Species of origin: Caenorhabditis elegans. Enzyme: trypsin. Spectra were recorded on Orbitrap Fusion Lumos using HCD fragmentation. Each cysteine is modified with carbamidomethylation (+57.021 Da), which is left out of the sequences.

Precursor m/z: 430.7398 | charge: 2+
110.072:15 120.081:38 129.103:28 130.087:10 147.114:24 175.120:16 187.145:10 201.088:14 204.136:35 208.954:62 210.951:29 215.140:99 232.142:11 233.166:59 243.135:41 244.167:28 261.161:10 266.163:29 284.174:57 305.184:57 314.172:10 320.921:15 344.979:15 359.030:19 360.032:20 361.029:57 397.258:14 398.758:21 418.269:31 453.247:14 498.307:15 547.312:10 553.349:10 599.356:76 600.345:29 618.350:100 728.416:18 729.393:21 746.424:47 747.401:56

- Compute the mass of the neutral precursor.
  Neutral mass = 2 × (m/z − 1.00728) = 859.465 Da.

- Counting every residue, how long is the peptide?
  The peptide has 8 residues.

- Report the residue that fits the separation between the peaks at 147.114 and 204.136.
  Taking the difference yields 57.022, in agreement with glycine (G), residue mass 57.021.

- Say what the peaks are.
  147.114 y1 +K
204.136 y2 +G
305.184 y3 +T
418.269 y4 +L
547.312 y5 +E
618.350 y6 +A
243.135 b2 +LE
314.172 b3 +A
129.103 y1-18
130.087 y1-17
600.345 y6-18
215.140 a2

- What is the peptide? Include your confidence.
  LEAELTGK (confidence 0.99)

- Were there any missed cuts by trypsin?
  None present.

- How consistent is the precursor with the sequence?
  Calc. m/z 430.7398, error -0.1 ppm.

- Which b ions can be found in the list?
  b2 and b3.

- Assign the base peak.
  m/z: 618.350 | Ion: y6 | Description: the last 6 residues (AELTGK), charge 1+